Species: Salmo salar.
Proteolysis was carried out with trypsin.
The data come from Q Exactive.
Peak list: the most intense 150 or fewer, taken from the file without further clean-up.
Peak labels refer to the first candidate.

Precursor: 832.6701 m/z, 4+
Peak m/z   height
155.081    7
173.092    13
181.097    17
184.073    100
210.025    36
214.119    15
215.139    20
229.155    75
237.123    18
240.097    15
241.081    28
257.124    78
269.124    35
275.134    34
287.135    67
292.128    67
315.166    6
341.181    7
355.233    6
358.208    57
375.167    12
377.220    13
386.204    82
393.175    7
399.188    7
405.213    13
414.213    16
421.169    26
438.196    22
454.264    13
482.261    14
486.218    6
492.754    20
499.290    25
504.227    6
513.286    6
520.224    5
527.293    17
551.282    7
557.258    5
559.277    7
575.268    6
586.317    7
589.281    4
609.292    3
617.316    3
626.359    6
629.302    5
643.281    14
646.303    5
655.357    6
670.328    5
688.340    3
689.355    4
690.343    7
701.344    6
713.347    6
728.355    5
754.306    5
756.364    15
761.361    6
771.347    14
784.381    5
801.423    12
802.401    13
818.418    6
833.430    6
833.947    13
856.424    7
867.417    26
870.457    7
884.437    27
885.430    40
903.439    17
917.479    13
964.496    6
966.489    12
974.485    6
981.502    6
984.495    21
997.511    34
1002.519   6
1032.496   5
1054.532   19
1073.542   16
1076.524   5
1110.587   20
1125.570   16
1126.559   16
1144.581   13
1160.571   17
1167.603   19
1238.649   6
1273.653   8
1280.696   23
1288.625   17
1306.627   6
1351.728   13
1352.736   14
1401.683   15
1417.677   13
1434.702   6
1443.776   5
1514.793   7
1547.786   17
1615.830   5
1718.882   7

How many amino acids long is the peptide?
Length: 30 residues.

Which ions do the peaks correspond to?
b4+: 386.204
y2-H2O+: 257.124
YAG internal: 292.128
b3+: 287.135
a4+: 358.208
b9-H2O+: 885.430
b3-H2O+: 269.124
y2+: 275.134
y3-NH3+: 421.169
b5+: 499.290
y3+: 438.196
b10-H2O+: 984.495
y10-H2O+: 1288.625
y12+: 1547.786
b9+: 903.439
YHI internal: 414.213
b12-H2O+: 1126.559
b11+: 1073.542
b5-NH3+: 482.261
y11-NH3+: 1417.677
b12+: 1144.581
b2+: 173.092
LYQ internal: 405.213
b8+: 802.401
AAMT internal: 375.167
y6+: 801.423
TYAG internal: 393.175
b2-H2O+: 155.081
y4+: 551.282
b6+: 586.317
y10+: 1306.627
b10+: 1002.519
b7+: 701.344
ILQ internal: 355.233
y7+: 964.496
y11+: 1434.702
TNV internal: 315.166
b8-H2O+: 784.381

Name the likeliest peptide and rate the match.
* ATNVLSDTTVAAMTYAGILQDQVYHILYQQ - 0.99